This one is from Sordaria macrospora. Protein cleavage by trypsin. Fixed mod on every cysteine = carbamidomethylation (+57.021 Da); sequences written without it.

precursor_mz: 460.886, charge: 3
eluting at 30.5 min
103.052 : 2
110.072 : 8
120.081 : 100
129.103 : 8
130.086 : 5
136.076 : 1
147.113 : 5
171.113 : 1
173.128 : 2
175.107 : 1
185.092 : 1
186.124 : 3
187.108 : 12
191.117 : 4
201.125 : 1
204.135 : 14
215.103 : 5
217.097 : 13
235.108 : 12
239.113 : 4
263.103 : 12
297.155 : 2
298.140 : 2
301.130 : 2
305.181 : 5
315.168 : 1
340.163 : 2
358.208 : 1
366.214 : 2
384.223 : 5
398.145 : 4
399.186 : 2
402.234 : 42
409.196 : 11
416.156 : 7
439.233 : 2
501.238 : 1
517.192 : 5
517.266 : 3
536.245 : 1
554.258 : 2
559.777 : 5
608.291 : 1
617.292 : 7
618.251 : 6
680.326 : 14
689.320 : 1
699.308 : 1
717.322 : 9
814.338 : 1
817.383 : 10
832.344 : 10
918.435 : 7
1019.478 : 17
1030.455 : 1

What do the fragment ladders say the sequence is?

The 3+ precursor ion, m/z 460.886, has neutral mass 1379.636 Da.

y ions, from the C-terminus, starting at water plus a proton (19.018):
y1 147.113: +128.095 = K
y2 204.135: +57.022 = G
y3 305.181: +101.046 = T
y4 402.234: +97.053 = P
y5 517.266: +115.032 = D
y6 680.326: +163.060 = Y
y7 817.383: +137.057 = H
y8 918.435: +101.052 = T
y9 1019.478: +101.043 = T
How far from the last y ion to MH+? 361.17 = an unassigned stretch

Together the steps give [gap 361.17]TTHYDPTGK, with each open stretch written as its mass.

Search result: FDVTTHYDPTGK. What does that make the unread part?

361.17 Da is FDV, whose residues add up to 361.164.
Calculated mass 1379.636 Da; observed 1379.636 Da.

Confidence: 0.99
Explained peaks: 147.113 (y1 +K); 204.135 (y2 +G); 305.181 (y3 +T); 402.234 (y4 +P); 517.266 (y5 +D); 680.326 (y6 +Y); 817.383 (y7 +H); 409.196 (y7^2); 918.435 (y8 +T); 1019.478 (y9 +T); 559.777 (y10^2 +V); 617.292 (y11^2 +D); 263.103 (b2 +FD); 129.103 (y1-H2O); 130.086 (y1-NH3); 186.124 (y2-H2O); 187.108 (y2-NH3); 384.223 (y4-H2O); 501.238 (y9-H2O^2); 608.291 (y11-H2O^2); 235.108 (a2); 173.128 (int. VT-CO); 201.125 (int. VT); 215.103 (int. DV); 239.113 (int. TH); 301.130 (int. HY); 340.163 (int. TTH); 416.156 (int. HYD); 439.233 (int. VTTH); 110.072 (H immonium); 120.081 (F immonium); 136.076 (Y immonium)